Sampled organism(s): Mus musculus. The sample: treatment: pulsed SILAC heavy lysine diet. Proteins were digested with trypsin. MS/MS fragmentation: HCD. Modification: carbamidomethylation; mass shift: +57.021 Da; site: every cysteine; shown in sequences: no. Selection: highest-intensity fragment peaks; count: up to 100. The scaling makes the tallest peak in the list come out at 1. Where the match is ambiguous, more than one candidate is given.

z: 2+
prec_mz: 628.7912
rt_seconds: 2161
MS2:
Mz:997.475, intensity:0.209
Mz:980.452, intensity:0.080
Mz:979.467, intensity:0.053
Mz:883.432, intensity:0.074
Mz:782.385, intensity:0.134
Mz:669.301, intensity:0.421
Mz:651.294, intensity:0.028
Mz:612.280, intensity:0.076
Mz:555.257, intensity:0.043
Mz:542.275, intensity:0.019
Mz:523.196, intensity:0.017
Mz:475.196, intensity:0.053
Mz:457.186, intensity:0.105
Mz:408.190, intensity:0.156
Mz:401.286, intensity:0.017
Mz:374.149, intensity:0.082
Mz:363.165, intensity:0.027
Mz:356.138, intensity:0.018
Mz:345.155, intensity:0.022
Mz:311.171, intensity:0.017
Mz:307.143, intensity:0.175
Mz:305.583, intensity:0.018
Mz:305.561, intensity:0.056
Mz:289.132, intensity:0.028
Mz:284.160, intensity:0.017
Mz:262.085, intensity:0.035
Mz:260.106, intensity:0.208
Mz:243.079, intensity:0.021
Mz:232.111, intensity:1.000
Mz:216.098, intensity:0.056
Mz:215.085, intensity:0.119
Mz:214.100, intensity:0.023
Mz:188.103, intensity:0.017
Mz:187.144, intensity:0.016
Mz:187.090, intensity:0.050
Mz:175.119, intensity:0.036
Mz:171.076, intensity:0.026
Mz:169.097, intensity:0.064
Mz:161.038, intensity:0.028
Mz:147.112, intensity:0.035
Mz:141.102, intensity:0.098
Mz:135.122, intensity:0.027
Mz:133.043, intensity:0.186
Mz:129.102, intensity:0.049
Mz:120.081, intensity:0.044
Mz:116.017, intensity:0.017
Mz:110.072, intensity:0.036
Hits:
* CVNTIGGFTCK - 0.50
* CVNTLGGFTCK - 0.50
The I/L forms fit the peaks equally well.
Precursor neutral mass: 1255.568 Da
Fragment annotation (best match):
120.081: F immonium
129.102: y1-H2O
133.043: a1
147.112: y1
188.103: int NT-CO
216.098: int NT
232.111: a2
260.106: b2
262.085: int TC
289.132: y2-H2O
307.143: y2
356.138: b3-H2O
363.165: int GGFT
374.149: b3
408.190: y3
457.186: b4-H2O
475.196: b4
555.257: y4
612.280: y5
651.294: y6-H2O
669.301: y6
782.385: y7
883.432: y8
979.467: y9-H2O
980.452: y9-NH3
997.475: y9